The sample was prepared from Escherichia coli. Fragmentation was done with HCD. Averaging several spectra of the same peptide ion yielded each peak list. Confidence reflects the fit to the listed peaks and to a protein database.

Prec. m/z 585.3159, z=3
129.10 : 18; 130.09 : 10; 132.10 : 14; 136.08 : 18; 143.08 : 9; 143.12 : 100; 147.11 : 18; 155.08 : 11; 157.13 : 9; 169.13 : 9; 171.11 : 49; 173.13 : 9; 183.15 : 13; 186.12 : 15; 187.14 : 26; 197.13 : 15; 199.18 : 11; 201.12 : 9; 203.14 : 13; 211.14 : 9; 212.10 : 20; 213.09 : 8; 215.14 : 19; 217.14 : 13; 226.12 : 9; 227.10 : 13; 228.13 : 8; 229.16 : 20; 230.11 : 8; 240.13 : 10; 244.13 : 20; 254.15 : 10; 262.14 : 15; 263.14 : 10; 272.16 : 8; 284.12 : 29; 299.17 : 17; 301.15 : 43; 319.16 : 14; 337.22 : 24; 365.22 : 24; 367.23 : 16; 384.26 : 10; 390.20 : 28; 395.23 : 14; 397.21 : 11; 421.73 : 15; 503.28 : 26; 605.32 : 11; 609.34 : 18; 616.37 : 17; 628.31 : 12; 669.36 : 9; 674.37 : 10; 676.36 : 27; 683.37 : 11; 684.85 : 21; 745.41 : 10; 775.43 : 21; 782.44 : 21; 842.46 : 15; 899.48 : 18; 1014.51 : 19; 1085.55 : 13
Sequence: GIAGIGSLADGPEILAGDK
Reliability: 0.99
Formula: C76H128N20O27
Calculated mass: 1752.9258 Da
Share of listed intensity explained: 52%
Cleavages seen: 13 of 18
Identified fragments:
129.10 : 18 y1-H2O; 130.09 : 10 y1-NH3; 132.10 : 14 unknown; 136.08 : 18 unknown; 143.08 : 9 unknown; 143.12 : 100 a2; 147.11 : 18 y1; 155.08 : 11 internal GP; 157.13 : 9 unknown; 169.13 : 9 unknown; 171.11 : 49 b2; 173.13 : 9 internal SL-CO; 183.15 : 13 unknown; 186.12 : 15 unknown; 187.14 : 26 unknown; 197.13 : 15 unknown; 199.18 : 11 unknown; 201.12 : 9 internal SL; 203.14 : 13 unknown; 211.14 : 9 unknown; 212.10 : 20 unknown; 213.09 : 8 unknown; 215.14 : 19 unknown; 217.14 : 13 unknown; 226.12 : 9 unknown; 227.10 : 13 internal PE; 228.13 : 8 internal GIG; 229.16 : 20 unknown; 230.11 : 8 unknown; 240.13 : 10 unknown; 244.13 : 20 y2-H2O; 254.15 : 10 internal SLA-H2O; 262.14 : 15 y2; 263.14 : 10 unknown; 272.16 : 8 internal SLA; 284.12 : 29 internal GPE; 299.17 : 17 b4; 301.15 : 43 y3-H2O; 319.16 : 14 y3; 337.22 : 24 unknown; 365.22 : 24 unknown; 367.23 : 16 unknown; 384.26 : 10 unknown; 390.20 : 28 y4; 395.23 : 14 unknown; 397.21 : 11 internal GPEI; 421.73 : 15 y8^2+; 503.28 : 26 y5; 605.32 : 11 unknown; 609.34 : 18 unknown; 616.37 : 17 y6; 628.31 : 12 unknown; 669.36 : 9 unknown; 674.37 : 10 unknown; 676.36 : 27 unknown; 683.37 : 11 unknown; 684.85 : 21 unknown; 745.41 : 10 y7; 775.43 : 21 unknown; 782.44 : 21 unknown; 842.46 : 15 y8; 899.48 : 18 y9; 1014.51 : 19 y10; 1085.55 : 13 y11